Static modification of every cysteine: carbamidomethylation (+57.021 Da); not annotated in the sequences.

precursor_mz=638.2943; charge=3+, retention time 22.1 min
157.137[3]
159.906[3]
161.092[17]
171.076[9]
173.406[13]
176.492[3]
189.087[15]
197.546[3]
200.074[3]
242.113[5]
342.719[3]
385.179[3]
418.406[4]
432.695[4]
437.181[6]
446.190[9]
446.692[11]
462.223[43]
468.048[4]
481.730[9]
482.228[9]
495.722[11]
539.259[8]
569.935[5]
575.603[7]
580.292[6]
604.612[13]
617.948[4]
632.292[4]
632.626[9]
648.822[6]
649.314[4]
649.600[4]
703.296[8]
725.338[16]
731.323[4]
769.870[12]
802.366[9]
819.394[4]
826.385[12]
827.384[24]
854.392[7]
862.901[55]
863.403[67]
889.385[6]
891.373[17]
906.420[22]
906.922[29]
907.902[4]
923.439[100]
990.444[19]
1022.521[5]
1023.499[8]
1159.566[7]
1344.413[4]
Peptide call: TSADNQHHVPTWNYSR
How sure: 0.99
Molecular formula: C82H117N27O27 | Share of listed intensity explained: 80% | Measured neutral mass: 1911.861 Da
Peak annotations: [(161.092, "a2"), (171.076, "b2-H2O"), (189.087, "b2"), (242.113, "b3-H2O"), (437.181, "b8-H2O^2+"), (446.190, "b8^2+"), (462.223, "y7^2+"), (495.722, "b9^2+"), (539.259, "y4"), (575.603, "y14^3+"), (580.292, "y9^2+"), (604.612, "y15^3+"), (632.292, "parent-H2O^3+"), (632.626, "parent-NH3^3+"), (648.822, "y10^2+"), (725.338, "y5"), (769.870, "y12^2+"), (826.385, "y6"), (827.384, "y13^2+"), (854.392, "y14-NH3^2+"), (862.901, "y14^2+"), (863.403, "y14^2+ iso1"), (891.373, "b8"), (906.420, "y15^2+"), (906.922, "y15^2+ iso1"), (923.439, "y7"), (990.444, "b9"), (1022.521, "y8"), (1159.566, "y9")]

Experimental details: The sample is from Ferrimicrobium acidiphilum DSM 19497. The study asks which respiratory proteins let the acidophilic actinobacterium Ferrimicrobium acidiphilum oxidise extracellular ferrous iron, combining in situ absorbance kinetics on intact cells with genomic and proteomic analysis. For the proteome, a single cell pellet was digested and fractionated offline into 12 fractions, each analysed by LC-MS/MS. Experimental condition: strain: DSM 19497; material: cells. The digesting enzyme was trypsin. These are HCD spectra acquired on Orbitrap Fusion.